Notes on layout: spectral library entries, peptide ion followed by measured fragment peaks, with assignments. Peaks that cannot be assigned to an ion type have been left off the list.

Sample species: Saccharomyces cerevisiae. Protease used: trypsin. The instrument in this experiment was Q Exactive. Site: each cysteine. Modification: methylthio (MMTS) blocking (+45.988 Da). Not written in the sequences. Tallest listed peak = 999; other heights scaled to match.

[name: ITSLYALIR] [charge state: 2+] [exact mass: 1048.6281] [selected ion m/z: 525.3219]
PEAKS
    74.060(66) immonium T
    86.097(999) immonium L/I
    136.075(168) immonium Y
    158.091(15) y1-17
    173.127(65) int SL-28
    175.118(170) y1
    187.143(378) a2
    189.085(16) int TS
    197.127(98) b2-18
    201.122(19) int SL
    215.138(220) b2
    235.108(13) int YA
    271.174(51) y2-17
    284.159(108) b3-18
    288.202(64) y2
    302.168(17) b3
    384.256(17) y3-17
    401.283(47) y3
    472.322(147) y4
    635.384(313) y5
    748.469(117) y6
    835.499(562) y7
    936.548(231) y8
Chance of being right: 99%

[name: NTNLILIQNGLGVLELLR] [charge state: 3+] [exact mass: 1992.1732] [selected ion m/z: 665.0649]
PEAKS
    175.118(255) y1
    185.164(422) int VL-28
    199.179(366) int LI-28
    213.159(116) int VL
    216.097(274) b2
    227.174(221) int LI
    228.133(58) int NL
    288.202(57) y2
    329.182(83) int TNL
    401.286(101) y3
    443.224(122) b4
    530.328(269) y4
    556.310(87) b5
    643.410(502) y5
    652.367(63) b6-17
    669.385(77) b6
    799.499(999) y7
    969.602(113) y9
    1083.657(105) y10
Chance of being right: 99%

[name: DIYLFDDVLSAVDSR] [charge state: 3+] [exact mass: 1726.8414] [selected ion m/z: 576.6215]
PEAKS
    120.081(283) immonium F
    131.081(49) int SA-28
    136.075(544) immonium Y
    159.076(48) int SA
    175.118(54) y1
    201.122(999) a2
    229.117(259) b2
    233.164(121) int LF-28
    249.159(190) int IY-28
    261.158(40) int LF
    262.150(807) y2
    277.154(213) int IY
    330.129(41) int DDV
    377.178(262) y3
    378.128(152) int FDD
    392.180(376) b3
    476.244(225) y4
    491.211(65) int LFDD
    505.263(126) b4
    547.280(299) y5
    634.312(799) y6
    747.395(373) y7
    1223.582(84) y11
Chance of being right: 99%

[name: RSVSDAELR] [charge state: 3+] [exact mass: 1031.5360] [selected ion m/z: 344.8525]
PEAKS
    72.081(286) immonium V
    84.045(173) immonium E-18
    86.097(999) immonium L/I
    88.040(243) immonium D
    102.055(115) immonium E
    112.087(60) immonium R-17
    158.092(77) y1-17
    175.119(518) y1
    244.140(81) b2
    271.175(52) y2-17
    288.202(391) y2
    315.213(135) a3
    343.208(205) b3
    399.233(52) y3-18
    412.230(88) b4-18
    417.245(192) y3
    430.239(79) b4
    488.281(168) y4
    545.265(272) b5
    603.311(92) y5
Chance of being right: 99%

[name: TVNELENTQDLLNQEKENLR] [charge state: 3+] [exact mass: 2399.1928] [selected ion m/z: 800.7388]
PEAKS
    173.128(999) a2
    175.119(67) y1
    201.123(331) b2
    216.097(131) int NT
    226.082(110) int NE-18
    244.092(322) int NE
    315.166(46) b3
    339.167(45) int NEL-18
    357.177(170) int NEL
    402.245(50) y3
    444.204(53) b4
    531.289(128) y4
    659.378(58) y5
    750.387(40) y12(2+)
    788.423(122) y6
    857.939(74) y14(2+)
    913.452(48) y15-18(2+)
    913.957(131) y15-17(2+)
    916.480(66) y7
    922.458(176) y15(2+)
    978.994(144) y16(2+)
    1030.525(242) y8
    1092.024(47) y18-17(2+)
    1100.551(211) y18(2+)
    1143.612(227) y9
    1256.685(57) y10
    1371.721(64) y11
    1499.771(67) y12
Chance of being right: 99%